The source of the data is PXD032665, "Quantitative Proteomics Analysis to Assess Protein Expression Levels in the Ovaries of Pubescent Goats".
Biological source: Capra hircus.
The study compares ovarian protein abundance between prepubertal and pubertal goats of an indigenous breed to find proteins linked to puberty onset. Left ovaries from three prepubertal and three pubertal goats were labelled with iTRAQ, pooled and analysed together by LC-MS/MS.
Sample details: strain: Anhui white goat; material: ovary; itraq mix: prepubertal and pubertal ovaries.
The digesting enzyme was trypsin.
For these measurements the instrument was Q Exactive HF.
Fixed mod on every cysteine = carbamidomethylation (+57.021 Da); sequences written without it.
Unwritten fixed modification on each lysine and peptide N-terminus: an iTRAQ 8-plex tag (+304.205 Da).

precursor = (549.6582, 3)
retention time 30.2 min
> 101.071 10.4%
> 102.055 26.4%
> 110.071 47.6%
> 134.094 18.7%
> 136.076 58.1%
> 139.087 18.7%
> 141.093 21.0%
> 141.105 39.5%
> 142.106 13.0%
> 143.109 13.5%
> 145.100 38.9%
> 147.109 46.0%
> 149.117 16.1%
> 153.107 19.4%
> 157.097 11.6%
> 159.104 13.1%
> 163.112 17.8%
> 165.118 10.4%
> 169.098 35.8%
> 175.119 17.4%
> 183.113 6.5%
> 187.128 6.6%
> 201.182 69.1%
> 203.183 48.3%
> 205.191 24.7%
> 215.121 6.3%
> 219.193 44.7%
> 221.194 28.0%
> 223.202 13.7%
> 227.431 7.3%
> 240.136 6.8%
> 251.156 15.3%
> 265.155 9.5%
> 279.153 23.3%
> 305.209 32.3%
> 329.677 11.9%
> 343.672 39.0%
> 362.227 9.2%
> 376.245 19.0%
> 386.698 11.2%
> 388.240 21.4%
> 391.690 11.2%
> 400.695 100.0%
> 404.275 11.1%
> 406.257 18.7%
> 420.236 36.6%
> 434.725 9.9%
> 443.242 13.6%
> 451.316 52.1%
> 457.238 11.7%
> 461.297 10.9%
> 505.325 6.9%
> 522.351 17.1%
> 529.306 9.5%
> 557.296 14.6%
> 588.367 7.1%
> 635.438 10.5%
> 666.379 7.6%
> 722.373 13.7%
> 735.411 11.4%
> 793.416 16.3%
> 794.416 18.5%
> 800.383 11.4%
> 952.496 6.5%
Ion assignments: b(4)++ (400.695); y(1) (451.316); immonium H (110.071); b(3)++ (343.672); b(1) (420.236); immonium E (102.055); b(2)++ (279.153); y(2) (522.351); b(2) (557.296); b(5)++ (457.238); b(4) (800.383); b(4)-H2O++ (391.690); y(3) (635.438); a(2) (529.306); y(2)-NH3 (505.325)
Best hit: DHENIVIAK
Conf.: confident
Next best: nothing close
PTMs: only the fixed ones
Calculated monoisotopic mass: 1645.9613 Da
Intensity explained: 30%
Bonds covered: 8 of 8
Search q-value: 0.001
Observed mass: 1645.953 Da
Stretches of unproven order: none